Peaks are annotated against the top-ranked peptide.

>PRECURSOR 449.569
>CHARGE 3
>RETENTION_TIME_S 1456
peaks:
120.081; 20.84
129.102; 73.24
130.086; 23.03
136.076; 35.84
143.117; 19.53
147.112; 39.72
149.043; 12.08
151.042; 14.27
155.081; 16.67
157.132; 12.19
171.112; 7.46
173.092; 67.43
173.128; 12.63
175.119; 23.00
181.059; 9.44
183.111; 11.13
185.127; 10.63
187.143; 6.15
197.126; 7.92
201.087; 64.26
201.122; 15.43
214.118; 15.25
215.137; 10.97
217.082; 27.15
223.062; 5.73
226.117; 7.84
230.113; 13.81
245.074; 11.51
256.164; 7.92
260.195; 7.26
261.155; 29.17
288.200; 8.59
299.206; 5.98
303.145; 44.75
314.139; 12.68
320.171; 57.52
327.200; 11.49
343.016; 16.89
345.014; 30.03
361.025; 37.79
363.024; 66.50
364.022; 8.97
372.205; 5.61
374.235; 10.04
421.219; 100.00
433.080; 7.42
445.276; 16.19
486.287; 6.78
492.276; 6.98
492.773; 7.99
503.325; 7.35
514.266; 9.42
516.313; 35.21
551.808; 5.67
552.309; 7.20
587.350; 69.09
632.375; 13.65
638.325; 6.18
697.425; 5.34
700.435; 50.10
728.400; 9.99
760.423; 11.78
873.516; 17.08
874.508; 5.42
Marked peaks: 147.112 (y(1)) | 503.325 (y(4)) | 760.423 (y(6)) | 551.808 (y(9) 2+) | 245.074 (b(2)) | 129.102 (y(1)-H2O) | 130.086 (y(1)-NH3) | 372.205 (y(6)-NH3 2+) | 492.276 (y(8)-H2O 2+) | 492.773 (y(8)-NH3 2+) | 217.082 (a(2)) | 552.309 (y(9) 2+ iso1)
Proposed sequence: DETQLQESLRK [90%]
Modifications: none | Chemical formula: C55H95N17O22 | Monoisotopic mass: 1345.6838 Da | Matched intensity: 17% | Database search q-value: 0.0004 | Residues the ladder does not order: D1-E2, T3-L5, Q6-E7, S8-R10

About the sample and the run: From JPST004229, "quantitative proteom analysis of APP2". Sample species: Arabidopsis thaliana. For digestion, trypsin was used. Run on Orbitrap Exploris 480, fragmented with HCD.